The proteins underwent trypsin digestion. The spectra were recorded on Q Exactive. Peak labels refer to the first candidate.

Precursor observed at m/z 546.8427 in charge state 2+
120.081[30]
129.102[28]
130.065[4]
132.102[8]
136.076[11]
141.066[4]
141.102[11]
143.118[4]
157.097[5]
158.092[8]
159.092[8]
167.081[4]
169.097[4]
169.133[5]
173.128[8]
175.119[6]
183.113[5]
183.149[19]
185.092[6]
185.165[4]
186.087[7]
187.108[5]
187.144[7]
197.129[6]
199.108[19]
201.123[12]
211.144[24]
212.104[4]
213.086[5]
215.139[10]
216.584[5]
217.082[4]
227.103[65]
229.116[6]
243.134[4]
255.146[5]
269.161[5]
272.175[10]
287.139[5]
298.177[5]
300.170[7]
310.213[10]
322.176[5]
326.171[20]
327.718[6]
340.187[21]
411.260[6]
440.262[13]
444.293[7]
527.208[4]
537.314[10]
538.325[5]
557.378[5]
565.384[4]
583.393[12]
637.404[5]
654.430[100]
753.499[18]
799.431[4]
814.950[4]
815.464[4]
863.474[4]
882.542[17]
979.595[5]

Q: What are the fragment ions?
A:
m/z 183.149: a2
m/z 211.144: b2
m/z 310.213: internal VPI
m/z 322.176: b3-H2O
m/z 326.171: internal PEV
m/z 327.718: y6^2
m/z 340.187: b3
m/z 444.293: y4
m/z 538.325: p-NH3^2
m/z 557.378: y5
m/z 565.384: internal PIVVR
m/z 637.404: y6-NH3
m/z 654.430: y6
m/z 753.499: y7
m/z 882.542: y8
m/z 979.595: y9

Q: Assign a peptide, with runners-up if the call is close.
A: LPEVPIVVRA, high, 99%

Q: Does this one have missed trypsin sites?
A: 1 (after R9).

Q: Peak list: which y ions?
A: y4, y5, y6, y7, y8 and y9.

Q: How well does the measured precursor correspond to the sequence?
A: The calculated m/z equals 546.8424; accordingly, the error equals +0.5 ppm.